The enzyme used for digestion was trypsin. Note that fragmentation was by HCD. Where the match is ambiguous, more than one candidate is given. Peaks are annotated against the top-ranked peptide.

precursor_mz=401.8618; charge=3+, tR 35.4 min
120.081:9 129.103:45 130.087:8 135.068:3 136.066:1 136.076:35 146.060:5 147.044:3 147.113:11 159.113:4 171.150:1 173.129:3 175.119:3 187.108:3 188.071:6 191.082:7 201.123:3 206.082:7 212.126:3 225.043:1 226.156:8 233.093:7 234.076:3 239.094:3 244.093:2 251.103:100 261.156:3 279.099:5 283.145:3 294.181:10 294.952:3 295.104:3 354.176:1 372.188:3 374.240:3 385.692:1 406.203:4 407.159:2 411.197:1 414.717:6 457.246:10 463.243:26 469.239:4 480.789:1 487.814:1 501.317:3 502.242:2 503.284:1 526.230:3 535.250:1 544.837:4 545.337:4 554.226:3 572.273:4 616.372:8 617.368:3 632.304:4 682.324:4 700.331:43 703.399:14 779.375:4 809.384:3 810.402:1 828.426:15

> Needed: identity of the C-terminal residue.
Lysine, written K.

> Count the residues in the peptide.
It contains 10 residues.

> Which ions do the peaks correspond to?
147.113 y1, 294.181 y2, 457.246 y3, 572.273 y4, 700.331 y6, 828.426 y7, 414.717 y7 2+, 463.243 y8 2+, 279.099 b2, 632.304 b6, 129.103 y1-H2O, 130.087 y1-NH3, 682.324 y6-H2O, 406.203 y7-NH3 2+, 251.103 a2, 226.156 internal-PK, 244.093 internal-GAD, 372.188 internal-KGAD, 407.159 internal-GADY, 469.239 internal-PKGAD, 120.081 imm. F, 136.076 imm. Y

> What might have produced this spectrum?
1) DYPKGADYFK (99%)